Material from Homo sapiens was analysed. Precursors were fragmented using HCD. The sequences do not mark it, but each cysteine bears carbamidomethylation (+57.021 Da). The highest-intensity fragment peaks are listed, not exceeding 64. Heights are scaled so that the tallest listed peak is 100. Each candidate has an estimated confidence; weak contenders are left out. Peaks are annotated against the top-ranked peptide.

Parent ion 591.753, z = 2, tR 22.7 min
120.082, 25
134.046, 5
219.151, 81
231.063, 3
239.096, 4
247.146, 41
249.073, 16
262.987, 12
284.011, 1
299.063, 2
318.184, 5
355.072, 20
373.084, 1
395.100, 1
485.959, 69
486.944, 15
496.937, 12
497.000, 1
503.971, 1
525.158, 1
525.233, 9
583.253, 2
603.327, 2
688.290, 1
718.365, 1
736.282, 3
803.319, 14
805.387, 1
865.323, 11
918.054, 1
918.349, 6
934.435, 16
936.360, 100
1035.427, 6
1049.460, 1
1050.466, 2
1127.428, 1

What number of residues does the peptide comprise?
It contains 10 residues.

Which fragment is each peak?
y1	134.046
y2	249.073
y6	736.282
y7	865.323
y8	936.360
y9	1035.427
b2	247.146
b3	318.184
b5	603.327
b6	718.365
b7	805.387
b8	934.435
b9	1049.460
b9 2+	525.233
y2-H2O	231.063
y8-H2O	918.349
a2	219.151
imm F	120.082

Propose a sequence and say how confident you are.
FVAERDSEDD
Posterior probability: 0.99
Not ruled out: n/a

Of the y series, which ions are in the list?
y1, y2, y6, y7, y8 and y9.

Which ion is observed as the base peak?
The peak at m/z 936.360 is the ion y8, which here means the last 8 residues (AERDSEDD), charge 1+.